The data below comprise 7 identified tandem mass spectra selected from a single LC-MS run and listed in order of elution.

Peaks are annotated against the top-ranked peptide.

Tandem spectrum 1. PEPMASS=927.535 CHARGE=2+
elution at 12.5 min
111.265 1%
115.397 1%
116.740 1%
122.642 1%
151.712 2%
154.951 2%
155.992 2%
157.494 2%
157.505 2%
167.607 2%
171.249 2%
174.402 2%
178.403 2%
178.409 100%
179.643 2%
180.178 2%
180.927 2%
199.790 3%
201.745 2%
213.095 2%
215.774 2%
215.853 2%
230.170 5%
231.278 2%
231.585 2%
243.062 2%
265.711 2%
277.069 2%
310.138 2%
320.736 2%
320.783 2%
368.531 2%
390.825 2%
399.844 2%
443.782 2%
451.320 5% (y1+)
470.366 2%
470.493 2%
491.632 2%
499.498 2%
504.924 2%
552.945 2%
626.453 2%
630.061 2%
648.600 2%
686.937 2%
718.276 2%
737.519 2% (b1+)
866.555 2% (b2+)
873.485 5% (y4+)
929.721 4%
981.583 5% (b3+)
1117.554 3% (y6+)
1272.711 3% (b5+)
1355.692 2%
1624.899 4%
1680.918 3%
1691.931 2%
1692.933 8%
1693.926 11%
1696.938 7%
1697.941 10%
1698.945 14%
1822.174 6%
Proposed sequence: [TMTpro]-K[TMTpro]EDQYMK[TMTpro]
ID confidence: 0.90
Competing matches: none in contention

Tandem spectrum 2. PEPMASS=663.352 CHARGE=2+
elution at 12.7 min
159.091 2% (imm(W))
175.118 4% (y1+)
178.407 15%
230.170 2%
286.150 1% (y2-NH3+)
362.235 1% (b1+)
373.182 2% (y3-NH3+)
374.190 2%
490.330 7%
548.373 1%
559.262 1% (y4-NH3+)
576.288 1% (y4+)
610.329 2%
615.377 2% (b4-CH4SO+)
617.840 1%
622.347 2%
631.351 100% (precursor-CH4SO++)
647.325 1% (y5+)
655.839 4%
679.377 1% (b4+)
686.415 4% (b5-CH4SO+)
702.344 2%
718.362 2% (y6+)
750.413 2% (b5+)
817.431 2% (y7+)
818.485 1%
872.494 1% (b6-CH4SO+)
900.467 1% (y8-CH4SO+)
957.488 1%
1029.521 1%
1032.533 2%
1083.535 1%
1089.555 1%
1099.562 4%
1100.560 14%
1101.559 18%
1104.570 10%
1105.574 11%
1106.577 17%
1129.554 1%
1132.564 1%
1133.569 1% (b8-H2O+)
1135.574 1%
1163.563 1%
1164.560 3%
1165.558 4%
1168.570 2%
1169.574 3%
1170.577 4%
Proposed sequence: [TMTpro]-GM[Oxidation]VAAWSQR
ID confidence: 0.90
Competing matches: none in contention

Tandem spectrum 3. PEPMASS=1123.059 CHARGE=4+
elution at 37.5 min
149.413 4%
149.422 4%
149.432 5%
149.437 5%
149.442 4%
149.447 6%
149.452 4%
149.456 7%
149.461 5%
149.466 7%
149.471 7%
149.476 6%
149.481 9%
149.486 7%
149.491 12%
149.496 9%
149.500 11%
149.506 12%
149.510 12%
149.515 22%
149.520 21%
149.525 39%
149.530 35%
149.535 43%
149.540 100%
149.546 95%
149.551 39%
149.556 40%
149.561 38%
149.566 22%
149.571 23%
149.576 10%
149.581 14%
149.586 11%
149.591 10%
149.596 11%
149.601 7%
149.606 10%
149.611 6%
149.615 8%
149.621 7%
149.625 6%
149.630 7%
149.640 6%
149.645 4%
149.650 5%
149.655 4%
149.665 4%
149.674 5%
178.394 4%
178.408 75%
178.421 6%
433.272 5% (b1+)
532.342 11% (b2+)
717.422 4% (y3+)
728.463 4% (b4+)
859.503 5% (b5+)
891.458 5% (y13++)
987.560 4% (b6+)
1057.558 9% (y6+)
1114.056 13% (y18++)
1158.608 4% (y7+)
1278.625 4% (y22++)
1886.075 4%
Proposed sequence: [TMTpro]-QVPVMQGTGM[Oxidation]QGASIQGGSQPGGFSPGQNQVTPQDHEK[TMTpro]
ID confidence: 0.90
Competing matches: none in contention

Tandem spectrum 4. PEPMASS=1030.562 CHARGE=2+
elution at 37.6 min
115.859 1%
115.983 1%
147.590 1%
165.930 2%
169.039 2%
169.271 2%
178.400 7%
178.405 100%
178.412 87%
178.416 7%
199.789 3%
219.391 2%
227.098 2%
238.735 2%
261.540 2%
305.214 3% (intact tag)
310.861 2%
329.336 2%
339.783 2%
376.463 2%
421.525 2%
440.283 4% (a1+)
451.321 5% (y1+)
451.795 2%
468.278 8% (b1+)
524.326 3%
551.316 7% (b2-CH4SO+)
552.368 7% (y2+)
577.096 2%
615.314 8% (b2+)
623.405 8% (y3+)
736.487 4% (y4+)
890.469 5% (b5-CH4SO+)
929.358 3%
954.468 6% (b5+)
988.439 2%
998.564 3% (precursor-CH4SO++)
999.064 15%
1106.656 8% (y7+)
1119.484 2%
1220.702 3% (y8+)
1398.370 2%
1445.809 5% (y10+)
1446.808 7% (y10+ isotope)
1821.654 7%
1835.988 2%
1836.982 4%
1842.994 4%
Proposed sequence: [TMTpro]-YM[Oxidation]PQNPC[Carbamidomethyl]IIATK[TMTpro]
ID confidence: 0.99
Competing matches: none in contention

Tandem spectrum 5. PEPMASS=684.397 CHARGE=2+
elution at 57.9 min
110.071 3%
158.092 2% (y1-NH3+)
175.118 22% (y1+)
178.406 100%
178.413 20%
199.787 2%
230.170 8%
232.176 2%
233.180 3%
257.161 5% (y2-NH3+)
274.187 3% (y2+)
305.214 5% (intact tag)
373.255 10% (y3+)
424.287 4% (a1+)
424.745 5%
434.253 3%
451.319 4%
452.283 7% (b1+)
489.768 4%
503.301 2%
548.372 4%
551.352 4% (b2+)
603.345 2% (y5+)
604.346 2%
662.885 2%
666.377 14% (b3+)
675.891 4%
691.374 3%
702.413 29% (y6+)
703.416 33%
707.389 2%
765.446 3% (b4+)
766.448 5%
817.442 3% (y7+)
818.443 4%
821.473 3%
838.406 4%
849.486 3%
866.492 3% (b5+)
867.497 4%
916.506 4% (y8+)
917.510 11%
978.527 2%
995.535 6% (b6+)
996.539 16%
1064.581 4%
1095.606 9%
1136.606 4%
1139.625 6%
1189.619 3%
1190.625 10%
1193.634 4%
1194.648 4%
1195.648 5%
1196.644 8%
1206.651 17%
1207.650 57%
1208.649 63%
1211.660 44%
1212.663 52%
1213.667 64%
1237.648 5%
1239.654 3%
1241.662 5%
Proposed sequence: [TMTpro]-FVDVTEVVR
ID confidence: 0.99
Competing matches: none in contention

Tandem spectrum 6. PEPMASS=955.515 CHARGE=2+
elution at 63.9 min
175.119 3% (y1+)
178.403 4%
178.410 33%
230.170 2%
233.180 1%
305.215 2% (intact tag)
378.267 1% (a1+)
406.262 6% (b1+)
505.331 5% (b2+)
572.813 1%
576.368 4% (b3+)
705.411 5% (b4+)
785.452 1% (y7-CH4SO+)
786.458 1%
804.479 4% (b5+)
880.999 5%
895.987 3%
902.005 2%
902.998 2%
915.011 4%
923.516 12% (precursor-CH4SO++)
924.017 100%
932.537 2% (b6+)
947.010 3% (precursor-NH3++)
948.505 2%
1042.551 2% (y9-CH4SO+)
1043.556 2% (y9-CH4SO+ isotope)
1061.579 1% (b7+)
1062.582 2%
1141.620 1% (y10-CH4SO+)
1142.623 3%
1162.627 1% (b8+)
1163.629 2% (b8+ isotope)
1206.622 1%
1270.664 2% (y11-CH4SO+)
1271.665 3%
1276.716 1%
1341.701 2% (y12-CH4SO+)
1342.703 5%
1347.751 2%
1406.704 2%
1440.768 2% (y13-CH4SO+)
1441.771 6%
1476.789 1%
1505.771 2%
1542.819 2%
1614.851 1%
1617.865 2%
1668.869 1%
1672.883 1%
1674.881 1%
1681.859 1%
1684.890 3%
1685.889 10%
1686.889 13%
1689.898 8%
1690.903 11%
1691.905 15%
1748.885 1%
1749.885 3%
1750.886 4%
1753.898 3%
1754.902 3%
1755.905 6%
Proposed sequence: [TMTpro]-TVAEVQETLAEM[Oxidation]IR
ID confidence: 0.90
Competing matches: none in contention

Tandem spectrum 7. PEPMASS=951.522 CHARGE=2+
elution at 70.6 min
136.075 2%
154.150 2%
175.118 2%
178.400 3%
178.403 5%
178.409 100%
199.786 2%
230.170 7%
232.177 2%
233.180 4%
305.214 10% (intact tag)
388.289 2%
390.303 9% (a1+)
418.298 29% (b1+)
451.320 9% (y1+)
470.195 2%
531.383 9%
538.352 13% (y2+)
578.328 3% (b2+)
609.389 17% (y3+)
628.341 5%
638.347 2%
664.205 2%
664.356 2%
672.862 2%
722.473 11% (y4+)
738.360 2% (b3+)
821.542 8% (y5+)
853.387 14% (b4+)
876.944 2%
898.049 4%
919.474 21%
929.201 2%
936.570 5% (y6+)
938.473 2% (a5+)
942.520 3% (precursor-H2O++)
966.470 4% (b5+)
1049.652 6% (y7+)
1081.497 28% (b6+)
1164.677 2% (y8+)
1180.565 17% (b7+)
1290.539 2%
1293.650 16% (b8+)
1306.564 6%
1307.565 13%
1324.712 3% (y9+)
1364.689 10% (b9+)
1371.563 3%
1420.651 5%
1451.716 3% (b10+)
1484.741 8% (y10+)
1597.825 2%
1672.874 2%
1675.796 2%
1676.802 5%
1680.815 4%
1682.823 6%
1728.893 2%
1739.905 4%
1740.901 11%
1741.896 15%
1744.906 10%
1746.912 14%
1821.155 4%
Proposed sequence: [TMTpro]-IC[Carbamidomethyl]C[Carbamidomethyl]DLDVLASK[TMTpro]
ID confidence: 0.99
Competing matches: none in contention

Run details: Taxonomy: Homo sapiens. Experimental condition: strain: HCT116; material: cell lysate; extract: soluble fraction after 48-58 °C heat gradient; multiplexed treatments: water control, O-acetyl-ADP-ribose, ADP-ribose, nicotinamide, NAD, AMP (1 mM each). Peptides were produced with trypsin as the protease. Fragmentation: HCD; instrument: Orbitrap Fusion Lumos.